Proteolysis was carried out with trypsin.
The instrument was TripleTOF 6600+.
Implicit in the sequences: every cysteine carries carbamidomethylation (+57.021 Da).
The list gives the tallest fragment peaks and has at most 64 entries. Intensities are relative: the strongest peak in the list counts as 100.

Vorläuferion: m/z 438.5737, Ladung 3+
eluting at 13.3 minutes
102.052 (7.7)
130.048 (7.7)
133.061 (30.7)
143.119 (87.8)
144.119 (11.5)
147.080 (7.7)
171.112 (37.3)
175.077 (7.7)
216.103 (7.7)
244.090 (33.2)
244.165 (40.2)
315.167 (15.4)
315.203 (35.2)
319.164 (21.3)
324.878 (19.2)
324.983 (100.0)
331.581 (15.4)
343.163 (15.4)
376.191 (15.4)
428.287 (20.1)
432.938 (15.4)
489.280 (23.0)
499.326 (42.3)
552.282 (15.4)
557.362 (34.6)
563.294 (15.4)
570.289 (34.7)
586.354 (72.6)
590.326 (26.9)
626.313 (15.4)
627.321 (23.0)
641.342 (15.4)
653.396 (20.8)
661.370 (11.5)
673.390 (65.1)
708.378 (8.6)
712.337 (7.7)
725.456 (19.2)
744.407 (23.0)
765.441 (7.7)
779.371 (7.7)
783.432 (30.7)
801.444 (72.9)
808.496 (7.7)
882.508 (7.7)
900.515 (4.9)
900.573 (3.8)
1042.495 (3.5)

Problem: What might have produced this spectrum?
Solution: AVGGEVGASSALAPK, almost certain, 99%

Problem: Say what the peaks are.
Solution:
143.12,a2
171.11,b2
244.09,internal-GGE
244.17,y2
315.17,internal-VGAS
315.20,y3
343.16,internal-VGGE
428.29,y4
499.33,y5
552.28,b7-H2O
563.29,y13-H2O++
570.29,b7
586.35,y6
673.39,y7
783.43,y9-H2O
801.44,y9
882.51,y10-H2O
900.52,y10